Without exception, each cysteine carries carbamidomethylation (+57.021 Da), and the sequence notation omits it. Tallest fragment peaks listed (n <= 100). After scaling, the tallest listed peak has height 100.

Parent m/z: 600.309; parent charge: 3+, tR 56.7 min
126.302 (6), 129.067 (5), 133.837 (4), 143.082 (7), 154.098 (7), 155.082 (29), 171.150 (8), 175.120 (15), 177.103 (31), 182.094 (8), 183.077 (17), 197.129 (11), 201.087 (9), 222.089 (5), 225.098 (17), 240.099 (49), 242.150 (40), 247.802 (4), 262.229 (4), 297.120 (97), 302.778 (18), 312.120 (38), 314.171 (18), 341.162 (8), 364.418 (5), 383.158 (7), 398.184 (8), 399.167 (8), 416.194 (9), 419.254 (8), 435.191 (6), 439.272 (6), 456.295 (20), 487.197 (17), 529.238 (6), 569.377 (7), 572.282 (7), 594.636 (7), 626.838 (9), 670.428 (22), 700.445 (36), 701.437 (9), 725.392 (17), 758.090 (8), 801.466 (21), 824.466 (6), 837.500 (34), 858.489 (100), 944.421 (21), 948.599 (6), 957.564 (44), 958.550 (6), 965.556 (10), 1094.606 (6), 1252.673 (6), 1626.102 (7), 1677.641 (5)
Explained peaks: y1 +R = 175.120; y6 = 700.445; y7 +H = 837.500; y7^2 = 419.254; y8 +Q = 965.556; y9 +E = 1094.606; y11 +SA = 1252.673; y11^2 = 626.838; b2-H2O = 182.094; b2-NH3 = 183.077; b3-NH3 = 312.120; b4-NH3 = 383.158; b5-H2O = 529.238; b9-H2O = 944.421; precursor-NH3^3 = 594.636; int. AEI = 314.171; int. EAFS = 435.191
Putative peptide: QAEAFSAEQHVAEILR 90%
Mods: none
Calculated mass: 1797.9010 Da
Backbone bonds with an ion: 6 of 15
Source protein: Isoform B of Pyruvate dehydrogenase E1 component subunit beta, mitochondrial (Pdhb, Q7K5K3-2)
Species: Drosophila melanogaster

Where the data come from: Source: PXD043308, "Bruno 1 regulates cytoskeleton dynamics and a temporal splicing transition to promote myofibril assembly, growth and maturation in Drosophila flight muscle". Biological source: Drosophila melanogaster. The sample: material: flight muscle. The protease here was trypsin. The measurements used Q Exactive HF as the mass spectrometer and HCD for fragmentation.